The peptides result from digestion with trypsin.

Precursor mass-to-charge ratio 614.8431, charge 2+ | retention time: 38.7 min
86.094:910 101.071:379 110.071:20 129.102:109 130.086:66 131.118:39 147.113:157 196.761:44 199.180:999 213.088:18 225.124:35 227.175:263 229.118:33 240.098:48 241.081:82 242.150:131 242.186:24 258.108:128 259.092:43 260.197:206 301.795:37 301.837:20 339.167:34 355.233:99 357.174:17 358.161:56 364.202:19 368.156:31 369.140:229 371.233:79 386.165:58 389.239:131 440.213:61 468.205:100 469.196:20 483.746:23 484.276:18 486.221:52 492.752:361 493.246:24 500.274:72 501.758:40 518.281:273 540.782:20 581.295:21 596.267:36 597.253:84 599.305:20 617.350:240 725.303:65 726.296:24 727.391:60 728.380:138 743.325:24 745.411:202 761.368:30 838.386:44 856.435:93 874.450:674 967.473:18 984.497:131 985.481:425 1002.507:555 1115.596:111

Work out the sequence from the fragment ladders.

A precursor at m/z 614.8431 with charge 2+ means a neutral mass of 1227.672 Da.

Stepping through the y ions from the C-terminus, beginning from water plus a proton (19.018):
y1 147.113: +128.095 = K
y2 260.197: +113.084 = L/I
y3 389.239: +129.042 = E
y4 518.281: +129.042 = E
y5 617.350: +99.069 = V
y6 745.411: +128.061 = Q
y7 874.450: +129.039 = E
y8 1002.507: +128.057 = Q
y9 1115.596: +113.089 = L/I
Last y -> MH+ (whole peptide): 113.08 = L/I

The b ions, taken from the N-terminus, build up from a proton (1.007):
b2 227.175: +226.168 = perhaps L/I + L/I
b3 355.233: +128.058 = Q
b4 484.276: +129.043 = E

The match is LLQEQVEELK (calculated mass 1227.671 Da). The masses do not tell L from I, so that choice is not read from the ladders.

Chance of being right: 99%
Fragment ions: 147.11 = y1, 260.20 = y2, 389.24 = y3, 518.28 = y4, 617.35 = y5, 745.41 = y6, 874.45 = y7, 1002.51 = y8, 501.76 = y8^2, 1115.60 = y9, 227.18 = b2, 355.23 = b3, 484.28 = b4, 129.10 = y1-H2O, 130.09 = y1-NH3, 242.19 = y2-H2O, 371.23 = y3-H2O, 500.27 = y4-H2O, 727.39 = y6-H2O, 728.38 = y6-NH3, 364.20 = y6-H2O^2, 856.44 = y7-H2O, 984.50 = y8-H2O, 985.48 = y8-NH3, 492.75 = y8-H2O^2, 493.25 = y8-NH3^2, 199.18 = a2, 229.12 = int VE, 240.10 = int QE-H2O, 241.08 = int EE-H2O, 242.15 = int LQ, 258.11 = int QE, 259.09 = int EE, 339.17 = int EQV-H2O, 357.17 = int EQV, 358.16 = int VEE, 368.16 = int QEQ-H2O, 386.17 = int QEQ, 486.22 = int EQVE, 86.09 = immonium L/I, 101.07 = immonium Q